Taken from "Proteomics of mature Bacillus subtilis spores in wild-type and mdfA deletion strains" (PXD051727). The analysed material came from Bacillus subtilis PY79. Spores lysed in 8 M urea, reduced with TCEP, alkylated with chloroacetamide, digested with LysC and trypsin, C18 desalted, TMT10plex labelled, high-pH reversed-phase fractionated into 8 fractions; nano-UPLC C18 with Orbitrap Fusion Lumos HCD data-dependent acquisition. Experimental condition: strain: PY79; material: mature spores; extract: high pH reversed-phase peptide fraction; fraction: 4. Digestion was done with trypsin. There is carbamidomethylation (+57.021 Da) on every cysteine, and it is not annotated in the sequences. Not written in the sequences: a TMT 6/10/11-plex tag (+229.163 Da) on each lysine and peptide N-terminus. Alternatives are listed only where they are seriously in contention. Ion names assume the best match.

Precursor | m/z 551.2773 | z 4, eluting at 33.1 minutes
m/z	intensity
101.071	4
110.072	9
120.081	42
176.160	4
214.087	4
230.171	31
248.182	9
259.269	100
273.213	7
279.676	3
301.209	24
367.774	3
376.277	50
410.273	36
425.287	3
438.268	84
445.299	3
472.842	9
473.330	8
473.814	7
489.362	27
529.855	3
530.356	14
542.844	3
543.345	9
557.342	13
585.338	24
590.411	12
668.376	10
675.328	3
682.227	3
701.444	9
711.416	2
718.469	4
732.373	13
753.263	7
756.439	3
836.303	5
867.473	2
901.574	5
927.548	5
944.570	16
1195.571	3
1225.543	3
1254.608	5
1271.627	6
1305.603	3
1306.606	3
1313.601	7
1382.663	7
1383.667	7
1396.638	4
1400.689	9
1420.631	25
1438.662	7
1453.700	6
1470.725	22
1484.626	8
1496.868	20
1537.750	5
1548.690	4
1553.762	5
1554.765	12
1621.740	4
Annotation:
| m/z | ion |
|---|---|
| 438.268 | b2 |
| 376.277 | y1 |
| 120.081 | imm F |
| 410.273 | a2 |
| 230.171 | tag ion |
| 489.362 | y2 |
| 1420.631 | b10-CH4SO |
| 301.209 | b1 |
| 585.338 | b3 |
| 1470.725 | y10 |
| 732.373 | b4 |
| 557.342 | a3 |
| 590.411 | y3 |
| 668.376 | b4-CH4SO |
| 701.444 | y4-NH3 |
| 110.072 | imm H |
| 1484.626 | b10 |
| 1383.667 | y9-NH3 iso1 |
| 1382.663 | y9-NH3 |
| 273.213 | a1 |
| 1271.627 | y8 |
| 1453.700 | y10-NH3 |
| 1254.608 | y8-NH3 |
| 1553.762 | y11-CH4SO |
| 101.071 | imm Q |
| 1548.690 | b11-CH4SO |
| 718.469 | y4 |
| 867.473 | b6-CH4SO |
Leading candidate: AHFM[Oxidation]AQQCQDQTLK and a sodium ion in place of a proton (+21.982 Da), position not fixed by the fragments (probable, 90%)
From protein: Uncharacterized protein YuzM (yuzM, C0H3R1)
Position in protein: 36-49